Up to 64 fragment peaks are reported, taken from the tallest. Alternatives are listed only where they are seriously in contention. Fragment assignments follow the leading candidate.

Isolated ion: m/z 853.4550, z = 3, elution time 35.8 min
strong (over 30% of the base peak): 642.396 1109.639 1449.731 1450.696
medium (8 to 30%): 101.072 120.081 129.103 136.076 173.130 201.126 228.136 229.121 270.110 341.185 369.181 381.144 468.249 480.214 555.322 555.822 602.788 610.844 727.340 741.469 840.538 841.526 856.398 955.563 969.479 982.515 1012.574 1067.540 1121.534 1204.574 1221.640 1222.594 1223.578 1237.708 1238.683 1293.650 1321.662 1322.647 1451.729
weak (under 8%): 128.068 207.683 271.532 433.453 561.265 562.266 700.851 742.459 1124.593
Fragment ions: 642.396 -> y6, 741.469 -> y7, 840.538 -> y8, 955.563 -> y9, 1012.574 -> y10, 1109.639 -> y11, 555.322 -> y11^2+, 1237.708 -> y12, 229.121 -> b2, 1121.534 -> b9, 561.265 -> b9^2+, 1222.594 -> b10, 1321.662 -> b11, 1449.731 -> b12, 610.844 -> y12-17^2+, 1221.640 -> y22-17^2+, 1204.574 -> b10-18, 602.788 -> b10-18^2+, 201.126 -> a2, 228.136 -> int VQ, 270.110 -> int PGD, 369.181 -> int PGDV, 468.249 -> int PGDVV, 101.072 -> Imm-Q, 120.081 -> Imm-F, 555.822 -> y11^2+ isotope
Possible identities: {"VESELRFMETVQPGDVVPAVISR": "90%"}
Molecular formula: C112H184N30O36S
Theoretical neutral mass: 2557.3210 Da
Precursor mass error: +8.7 ppm
Explained intensity: 66%
Measured neutral mass: 2557.343 Da
Residues the ladder does not order: V1-E2, S3-E9, P18-R23

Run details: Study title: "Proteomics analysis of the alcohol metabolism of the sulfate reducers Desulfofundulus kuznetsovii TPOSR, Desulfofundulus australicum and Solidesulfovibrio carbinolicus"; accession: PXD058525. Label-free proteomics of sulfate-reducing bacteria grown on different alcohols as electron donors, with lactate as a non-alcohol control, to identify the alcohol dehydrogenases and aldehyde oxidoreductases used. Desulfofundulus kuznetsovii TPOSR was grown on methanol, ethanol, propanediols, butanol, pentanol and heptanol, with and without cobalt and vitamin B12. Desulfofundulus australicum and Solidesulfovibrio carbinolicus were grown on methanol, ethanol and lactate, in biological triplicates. Experimental condition: material: cells; genotype: wild type; treatment: electron donor: ethanol; dose: 20 mM; medium: sulfate basal medium with cobalt and vitamin B12; time: mid-exponential phase. The peptides come from proteins digested with trypsin. These are HCD spectra acquired on Orbitrap Exploris 480.